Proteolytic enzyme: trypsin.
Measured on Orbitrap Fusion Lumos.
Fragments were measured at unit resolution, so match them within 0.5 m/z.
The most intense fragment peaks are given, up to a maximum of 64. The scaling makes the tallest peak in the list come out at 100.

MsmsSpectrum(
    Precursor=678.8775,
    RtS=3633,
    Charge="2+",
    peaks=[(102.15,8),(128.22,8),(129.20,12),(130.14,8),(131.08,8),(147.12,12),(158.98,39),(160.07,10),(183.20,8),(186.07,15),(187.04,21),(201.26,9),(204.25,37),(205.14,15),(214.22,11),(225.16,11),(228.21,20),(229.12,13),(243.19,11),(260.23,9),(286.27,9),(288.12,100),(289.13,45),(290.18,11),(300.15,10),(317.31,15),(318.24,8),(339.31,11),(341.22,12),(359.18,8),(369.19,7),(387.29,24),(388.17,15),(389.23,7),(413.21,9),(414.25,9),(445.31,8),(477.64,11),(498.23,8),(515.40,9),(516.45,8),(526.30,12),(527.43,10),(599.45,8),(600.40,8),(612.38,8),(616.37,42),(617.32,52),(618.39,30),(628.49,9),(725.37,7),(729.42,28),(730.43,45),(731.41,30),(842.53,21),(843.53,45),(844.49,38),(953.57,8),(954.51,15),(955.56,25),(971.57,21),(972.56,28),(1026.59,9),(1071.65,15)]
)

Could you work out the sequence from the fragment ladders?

The precursor at m/z 678.8775, charge 2+, has a neutral mass of 1355.740 Da.

y series, reading in from the C-terminus, initial value water plus a proton (19.018):
y1 147.12: +128.10 = K/Q
y2 204.25: +57.13 = G
y3 317.31: +113.06 = L/I
y4 445.31: +128.00 = K/Q
y6 616.37: +171.06 = maybe G + N; order not shown
y7 729.42: +113.05 = L/I
y8 842.53: +113.11 = L/I
Delta mass, final y ion to intact peptide (MH+): 514.22 = an open gap

The b series goes from the N-terminus, and its starting value is a proton (1.007):
b2 158.98: +157.97 = maybe A + S, or G + T; order not shown
b3 288.12: +129.14 = E
b4 387.29: +99.17 = V
b5 515.40: +128.11 = K/Q

These steps get as far as {157.97}EV(K/Q)LL{171.06}(K/Q)LG(K/Q), leaving the gaps open. Read L as L or I.

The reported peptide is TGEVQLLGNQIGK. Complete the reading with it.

157.97 = TG (calculated 158.069)
171.06 = GN (calculated 171.064)
The peptide's calculated mass is 1355.741 Da.

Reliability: almost certain, 99%
Labelled peaks:
- 129.20: y1-H2O
- 147.12: y1
- 158.98: b2
- 186.07: y2-H2O
- 204.25: y2
- 260.23: a3
- 288.12: b3
- 317.31: y3
- 359.18: a4
- 369.19: b4-H2O
- 387.29: b4
- 445.31: y4
- 498.23: b5-NH3
- 515.40: b5
- 599.45: y6-NH3
- 616.37: y6
- 628.49: y12^2 or b6
- 729.42: y7
- 842.53: y8
- 953.57: y9-NH3